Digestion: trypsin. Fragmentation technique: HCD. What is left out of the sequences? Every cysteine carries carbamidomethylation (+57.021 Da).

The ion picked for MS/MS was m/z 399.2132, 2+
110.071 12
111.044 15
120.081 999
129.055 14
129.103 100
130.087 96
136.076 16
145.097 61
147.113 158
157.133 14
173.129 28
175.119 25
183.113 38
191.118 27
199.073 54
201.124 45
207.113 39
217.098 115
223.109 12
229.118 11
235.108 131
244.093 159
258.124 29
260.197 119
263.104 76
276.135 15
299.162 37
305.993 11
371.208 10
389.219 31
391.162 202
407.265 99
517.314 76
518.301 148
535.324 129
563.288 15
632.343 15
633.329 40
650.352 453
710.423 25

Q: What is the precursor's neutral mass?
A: 796.412 Da, i.e. (m/z − 1.00728) × 2.

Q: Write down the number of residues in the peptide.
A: Number of residues: 6.

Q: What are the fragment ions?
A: 147.113 -> y1, 260.197 -> y2, 407.265 -> y3, 535.324 -> y4, 650.352 -> y5, 263.104 -> b2, 391.162 -> b3, 129.103 -> y1-H2O, 130.087 -> y1-NH3, 517.314 -> y4-H2O, 518.301 -> y4-NH3, 632.343 -> y5-H2O, 633.329 -> y5-NH3, 235.108 -> a2, 244.093 -> DQ internal, 276.135 -> QF internal, 389.219 -> QFL internal, 120.081 -> immonium F

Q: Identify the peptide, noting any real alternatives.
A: FDQFLK
P(correct): 0.99